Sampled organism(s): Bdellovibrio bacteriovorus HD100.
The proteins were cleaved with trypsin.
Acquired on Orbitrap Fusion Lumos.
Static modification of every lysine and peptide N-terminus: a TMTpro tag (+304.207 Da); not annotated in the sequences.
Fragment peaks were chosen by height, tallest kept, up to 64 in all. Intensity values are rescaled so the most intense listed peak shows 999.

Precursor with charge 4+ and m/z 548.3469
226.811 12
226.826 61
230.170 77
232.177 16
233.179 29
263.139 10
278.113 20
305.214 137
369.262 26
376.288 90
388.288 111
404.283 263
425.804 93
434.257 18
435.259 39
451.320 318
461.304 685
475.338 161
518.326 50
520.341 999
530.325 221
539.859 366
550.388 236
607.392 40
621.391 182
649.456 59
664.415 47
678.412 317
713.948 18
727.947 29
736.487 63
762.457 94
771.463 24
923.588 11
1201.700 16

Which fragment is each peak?
y1 (451.320), y2 (550.388), y3 (649.456), y4 (736.487), b1^2 (369.262), b2^2 (425.804), b3^2 (475.338), b4^2 (539.859), b5^2 (621.391), b6^2 (678.412), b7^2 (727.947), b8^2 (771.463), b8-H2O^2 (762.457), intact tag (305.214)

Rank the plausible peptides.
- KLVEYNVSVVK	0.99

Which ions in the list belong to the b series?
b1, b2, b3, b4, b5, b6, b7 and b8.

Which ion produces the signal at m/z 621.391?
At m/z 621.391: b5^2, corresponding to the first 5 residues (KLVEY), charge 2+.

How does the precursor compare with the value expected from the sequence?
The error is -0.9 ppm relative to the theoretical m/z of 548.3474.

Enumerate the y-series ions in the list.
y1, y2, y3 and y4.